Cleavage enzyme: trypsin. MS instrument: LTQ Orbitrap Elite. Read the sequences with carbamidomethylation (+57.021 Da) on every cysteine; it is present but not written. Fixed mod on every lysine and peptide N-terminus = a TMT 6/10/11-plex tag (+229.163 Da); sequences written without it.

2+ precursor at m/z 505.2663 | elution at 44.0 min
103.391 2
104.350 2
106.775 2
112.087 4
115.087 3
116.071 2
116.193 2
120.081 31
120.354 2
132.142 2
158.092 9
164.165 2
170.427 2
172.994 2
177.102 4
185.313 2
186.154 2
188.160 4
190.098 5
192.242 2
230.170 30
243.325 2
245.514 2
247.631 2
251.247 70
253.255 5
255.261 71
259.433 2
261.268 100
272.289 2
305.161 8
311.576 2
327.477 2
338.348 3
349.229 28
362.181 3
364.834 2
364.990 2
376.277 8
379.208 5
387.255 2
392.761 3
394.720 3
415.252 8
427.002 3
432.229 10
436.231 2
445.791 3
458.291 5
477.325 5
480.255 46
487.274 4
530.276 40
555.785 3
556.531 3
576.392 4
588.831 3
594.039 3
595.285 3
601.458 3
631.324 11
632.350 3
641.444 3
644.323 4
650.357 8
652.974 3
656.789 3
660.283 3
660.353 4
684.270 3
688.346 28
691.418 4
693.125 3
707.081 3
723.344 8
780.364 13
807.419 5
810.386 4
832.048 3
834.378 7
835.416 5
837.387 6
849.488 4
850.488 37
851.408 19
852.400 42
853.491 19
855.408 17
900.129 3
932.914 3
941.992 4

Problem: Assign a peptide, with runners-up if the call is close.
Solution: {"GGADTGFR": "confident, 99%"}

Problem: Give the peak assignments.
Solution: R-NH3 immonium (112.087) | F immonium (120.081) | y(1)-NH3 (158.092) | whole tag (230.170) | y(2)-NH3 (305.161) | y(3) (379.208) | a(3) (387.255) | b(3) (415.252) | y(4) (480.255) | b(4) (530.276) | y(5) (595.285) | b(5) (631.324) | a(6) (660.353) | b(6) (688.346) | y(7) (723.344) | a(7) (807.419) | b(7) (835.416)